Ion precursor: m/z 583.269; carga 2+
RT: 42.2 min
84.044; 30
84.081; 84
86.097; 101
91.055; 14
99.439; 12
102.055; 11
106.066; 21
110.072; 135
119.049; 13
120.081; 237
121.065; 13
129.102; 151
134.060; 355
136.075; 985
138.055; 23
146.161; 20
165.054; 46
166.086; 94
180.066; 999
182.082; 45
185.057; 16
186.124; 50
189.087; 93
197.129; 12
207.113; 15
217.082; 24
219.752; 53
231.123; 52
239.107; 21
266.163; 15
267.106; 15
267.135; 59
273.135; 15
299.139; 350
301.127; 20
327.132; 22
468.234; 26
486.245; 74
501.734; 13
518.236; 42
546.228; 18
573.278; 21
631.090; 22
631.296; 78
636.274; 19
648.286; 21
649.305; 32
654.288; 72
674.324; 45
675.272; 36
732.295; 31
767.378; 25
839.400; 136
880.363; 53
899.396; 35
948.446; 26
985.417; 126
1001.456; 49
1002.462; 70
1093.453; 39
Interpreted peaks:
  136.075 imm(Y)
  299.139 a2+
  120.081 imm(F)
  839.400 y7+
  110.072 imm(H)
  166.086 y1+
  189.087 ST internal
  84.081 imm(K-NH3)
  631.296 b5-H2O+
  486.245 YGKH internal
  654.288 y5+
  1002.462 y8+
  267.135 y2+
  186.124 GK internal
  899.396 b7+
  649.305 b5+
  327.132 b2+
  301.127 HY internal
  636.274 y5-H2O+
  273.135 HY-CO internal
  501.734 y8++
ID: YYGKHYSTF
Estimated probability: 0.99
Molecular formula: C57H72N12O15 | Matched intensity: 50% | Backbone bonds with an ion: 6 of 8 | Protein match: Ubiquitin carboxyl-terminal hydrolase 54 (USP54, Q70EL1) | Location: 298-306 | Observed mass: 1164.523 Da

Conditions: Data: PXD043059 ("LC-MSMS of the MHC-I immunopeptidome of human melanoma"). Sample source (organism): Homo sapiens. Sample conditions: extract: MHC class I immunoprecipitated peptides. The experiment did not involve protease digestion of the sample. Recorded on orbitrap.